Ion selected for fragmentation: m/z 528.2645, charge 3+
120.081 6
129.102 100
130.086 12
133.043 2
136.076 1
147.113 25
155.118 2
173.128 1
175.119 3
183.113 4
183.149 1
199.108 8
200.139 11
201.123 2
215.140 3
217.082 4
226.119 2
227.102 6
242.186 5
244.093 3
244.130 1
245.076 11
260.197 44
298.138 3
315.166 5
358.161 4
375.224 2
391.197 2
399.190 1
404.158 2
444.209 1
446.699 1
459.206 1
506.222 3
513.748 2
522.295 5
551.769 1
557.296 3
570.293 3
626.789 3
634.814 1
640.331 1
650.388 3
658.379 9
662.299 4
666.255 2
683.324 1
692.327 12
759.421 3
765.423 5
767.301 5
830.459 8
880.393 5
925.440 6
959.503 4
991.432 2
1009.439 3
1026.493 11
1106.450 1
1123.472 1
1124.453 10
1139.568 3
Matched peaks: 147.11 y1+ +K, 260.20 y2+ +L, 375.22 y3+ +D, 522.30 y4+ +F, 650.39 y5+ +K, 765.42 y6+ +N(+0.98), 925.44 y7+ +C(+57.02), 1026.49 y8+ +T, 513.75 y8++, 1139.57 y9+ +L, 570.29 y9++, 634.81 y10++ +Q(+0.98), 692.33 y11++ +D, 200.14 b2+ +AK, 315.17 b3+ +D, 444.21 b4+ +Q(+0.98), 557.30 b5+ +L, 662.30 b11++, 129.10 y1-H2O+, 130.09 y1-NH3+, 242.19 y2-H2O+, 683.32 y11-H2O++, 183.11 b2-NH3+, 298.14 b3-NH3+, 640.33 b6-H2O+, 215.14 int LT, 217.08 int DQ(+0.98)-CO, 244.13 int KD, 245.08 int DQ(+0.98), 358.16 int DQ(+0.98)L, 391.20 int N(+0.98)KF, 404.16 int C(+57.02)N(+0.98)K, 459.21 int DQ(+0.98)LT, 506.22 int N(+0.98)KFD, 120.08 imm. F, 133.04 imm. C(cam)
Peptide call: AKDQ(+0.98)LTC(+57.02)N(+0.98)KFDLK (0.99)
Modifications: deamidation on Q4, carbamidomethylation on C7 and deamidation on N8 | Theoretical neutral mass: 1581.7709 Da | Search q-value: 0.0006 | Precursor neutral mass: 1581.772 Da | Order not shown by the fragments: A1-K2

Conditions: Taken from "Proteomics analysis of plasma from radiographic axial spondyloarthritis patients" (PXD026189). Taxonomy: Homo sapiens. Recorded for this sample: material: depleted plasma; treatment: adalimumab; clinical group: axial spondyloarthritis, non-responder. The digesting enzyme was trypsin. Instrument | Q Exactive HF.